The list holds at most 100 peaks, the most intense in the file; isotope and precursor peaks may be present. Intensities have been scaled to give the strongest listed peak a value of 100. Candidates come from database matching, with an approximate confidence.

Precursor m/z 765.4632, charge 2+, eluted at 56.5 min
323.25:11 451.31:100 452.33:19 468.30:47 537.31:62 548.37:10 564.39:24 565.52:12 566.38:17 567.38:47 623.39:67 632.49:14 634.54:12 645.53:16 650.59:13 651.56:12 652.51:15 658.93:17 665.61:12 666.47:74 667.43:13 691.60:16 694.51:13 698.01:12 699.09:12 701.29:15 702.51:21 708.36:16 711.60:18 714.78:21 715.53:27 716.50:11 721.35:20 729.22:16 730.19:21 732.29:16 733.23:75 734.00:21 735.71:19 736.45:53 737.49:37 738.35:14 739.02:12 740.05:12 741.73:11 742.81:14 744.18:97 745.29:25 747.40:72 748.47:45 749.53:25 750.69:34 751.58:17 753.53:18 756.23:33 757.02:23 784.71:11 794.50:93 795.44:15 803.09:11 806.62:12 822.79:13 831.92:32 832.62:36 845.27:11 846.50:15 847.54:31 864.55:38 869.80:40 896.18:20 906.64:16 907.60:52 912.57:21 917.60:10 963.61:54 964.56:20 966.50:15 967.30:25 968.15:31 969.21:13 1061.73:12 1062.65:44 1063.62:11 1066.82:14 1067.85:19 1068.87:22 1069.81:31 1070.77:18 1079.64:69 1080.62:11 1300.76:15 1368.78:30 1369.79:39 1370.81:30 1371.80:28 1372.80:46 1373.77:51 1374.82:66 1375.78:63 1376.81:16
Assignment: (tmtpro)-YVVQIGDK(tmtpro)
Match probability: 0.99
Lower-ranked matches: none
Chemical formula: C58[13C]14H118N12[15N]4O19; Monoisotopic mass: 1528.9110 Da; Precursor error: +0.5 ppm; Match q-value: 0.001; Species: Homo sapiens; Observed mass: 1528.912 Da; Stretches of unproven order: none
Ion assignments: [(451.31, "y1"), (566.38, "y2"), (623.39, "y3"), (736.45, "y4"), (864.55, "y5"), (963.61, "y6"), (1062.65, "y7"), (468.30, "b1"), (567.38, "b2"), (666.47, "b3"), (794.50, "b4"), (907.60, "b5"), (1079.64, "b7"), (548.37, "y2-H2O"), (846.50, "y5-H2O"), (756.23, "precursor-H2O²⁺"), (452.33, "y1+i"), (667.43, "b3+i"), (795.44, "b4+i"), (1063.62, "y7+i"), (1080.62, "b7+i")]

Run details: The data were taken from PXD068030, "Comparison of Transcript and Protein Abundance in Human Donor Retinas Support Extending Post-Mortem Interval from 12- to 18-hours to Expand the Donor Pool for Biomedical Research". Organism of origin: Homo sapiens. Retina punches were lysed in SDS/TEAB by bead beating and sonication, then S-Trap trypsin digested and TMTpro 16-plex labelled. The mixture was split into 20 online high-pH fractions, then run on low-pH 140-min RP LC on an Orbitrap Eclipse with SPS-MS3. Sample conditions: material: retina (macular punch inferior to fovea); mixed in multiplex: post-mortem interval 12 h and 18 h, 7 donors; fraction: high pH fraction 30% acetonitrile. Digested with trypsin. Acquired on Orbitrap Eclipse with CID. Low-resolution MS/MS; allow 0.5 m/z on fragment masses.